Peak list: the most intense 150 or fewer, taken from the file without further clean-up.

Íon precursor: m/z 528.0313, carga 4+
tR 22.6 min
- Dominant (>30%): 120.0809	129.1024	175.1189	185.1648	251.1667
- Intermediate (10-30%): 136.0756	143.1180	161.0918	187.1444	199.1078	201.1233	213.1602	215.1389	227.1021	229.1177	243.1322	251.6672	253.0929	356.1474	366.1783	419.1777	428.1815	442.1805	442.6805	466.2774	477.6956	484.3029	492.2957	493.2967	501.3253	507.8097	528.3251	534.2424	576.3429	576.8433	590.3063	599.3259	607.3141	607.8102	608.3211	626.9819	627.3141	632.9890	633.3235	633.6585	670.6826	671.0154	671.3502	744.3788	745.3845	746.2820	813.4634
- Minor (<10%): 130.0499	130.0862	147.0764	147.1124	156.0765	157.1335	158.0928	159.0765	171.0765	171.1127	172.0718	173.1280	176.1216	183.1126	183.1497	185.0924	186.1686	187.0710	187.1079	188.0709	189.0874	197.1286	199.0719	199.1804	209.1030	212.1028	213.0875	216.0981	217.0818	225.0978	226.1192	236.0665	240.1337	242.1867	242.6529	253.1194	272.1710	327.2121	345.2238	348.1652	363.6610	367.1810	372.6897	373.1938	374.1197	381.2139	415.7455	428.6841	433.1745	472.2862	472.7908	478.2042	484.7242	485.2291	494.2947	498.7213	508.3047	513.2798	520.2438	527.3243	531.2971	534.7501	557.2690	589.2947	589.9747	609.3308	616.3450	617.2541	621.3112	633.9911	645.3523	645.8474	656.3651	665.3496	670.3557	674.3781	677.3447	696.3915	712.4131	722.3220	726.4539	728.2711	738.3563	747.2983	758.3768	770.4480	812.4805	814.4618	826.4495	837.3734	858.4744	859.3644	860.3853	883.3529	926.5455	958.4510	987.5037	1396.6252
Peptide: VIETERDDHALTIDGLRR
Reliability: 99%
Alternatives: none
Elemental formula: C88H149N29O31 | Calculated mass: 2108.0974 Da | Matched intensity: 32% | Protein match: HOOK multi-domain protein (AA0117_g2950, A0A177DVM5) | Protein positions: 342-359 | Measured neutral mass: 2108.096 Da | Order taken from the database: T4-E5, R6-D8, T12-D14, G15-R17
Fragment annotation: 158.09 is y1-NH3 | 175.12 is y1 | 176.12 is y1 isotope | 185.16 is a2 | 186.17 is a2 isotope | 213.16 is b2 | 242.65 is y4-NH3^2+ | 251.17 is y4^2+ | 251.67 is y4^2+ isotope | 327.21 is int(GLR) | 415.75 is y7^2+ | 472.29 is y8^2+ | 472.79 is y8^2+ isotope | 484.30 is y4-NH3 | 501.33 is y4 | 507.81 is y9^2+ | 513.28 is y13^3+ | 589.97 is y15^3+ | 590.31 is y15^3+ isotope | 599.33 is y5-NH3 | 632.99 is y16^3+ | 633.32 is y16^3+ isotope | 633.66 is y16^3+ 2nd isotope | 633.99 is y16^3+ 3rd isotope | 670.68 is y17^3+ | 671.02 is y17^3+ isotope | 671.35 is y17^3+ 2nd isotope | 712.41 is y6-NH3 | 812.48 is y7-H2O | 813.46 is y7-NH3 | 814.46 is y7-NH3 isotope | 926.55 is y8-NH3 | 958.45 is b8

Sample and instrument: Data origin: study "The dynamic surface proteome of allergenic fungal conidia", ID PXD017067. The sample: organism: Alternaria alternata; material: resting conidia. Proteins were subjected to digestion with trypsin. The measurements were made on Q Exactive.